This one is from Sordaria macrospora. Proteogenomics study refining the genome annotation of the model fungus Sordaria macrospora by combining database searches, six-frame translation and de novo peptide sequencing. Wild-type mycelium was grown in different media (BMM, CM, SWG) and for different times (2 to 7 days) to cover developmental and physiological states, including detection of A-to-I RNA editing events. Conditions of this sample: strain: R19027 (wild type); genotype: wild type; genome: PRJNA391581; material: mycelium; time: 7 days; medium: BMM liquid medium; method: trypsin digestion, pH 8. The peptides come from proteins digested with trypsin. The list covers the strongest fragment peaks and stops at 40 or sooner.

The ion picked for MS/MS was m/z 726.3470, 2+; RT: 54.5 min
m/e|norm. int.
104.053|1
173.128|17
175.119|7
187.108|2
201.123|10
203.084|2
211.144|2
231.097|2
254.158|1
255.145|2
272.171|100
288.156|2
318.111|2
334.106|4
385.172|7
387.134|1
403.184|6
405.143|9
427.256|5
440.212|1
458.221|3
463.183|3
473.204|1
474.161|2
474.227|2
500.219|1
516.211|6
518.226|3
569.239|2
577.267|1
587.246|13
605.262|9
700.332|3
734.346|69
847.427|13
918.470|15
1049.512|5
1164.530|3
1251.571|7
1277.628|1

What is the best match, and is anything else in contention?
SLSDMAIPYSDPR
Confidence: near certain, 99%
Alternative assignments: n/a

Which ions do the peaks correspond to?
104.05 M immonium | 173.13 a2 | 175.12 y1 | 201.12 b2 | 203.08 int MA | 211.14 int IP | 255.15 y2-NH3 | 272.17 y2 | 288.16 b3 | 318.11 int DMA | 334.11 int SDM | 385.17 b4-H2O | 403.18 b4 | 405.14 int SDMA | 463.18 int PYSD | 474.23 y4 | 516.21 b5-H2O | 577.27 a6 | 587.25 b6-H2O | 605.26 b6 | 700.33 b7-H2O | 734.35 y6 | 847.43 y7 | 918.47 y8 | 1049.51 y9 | 1164.53 y10 | 1251.57 y11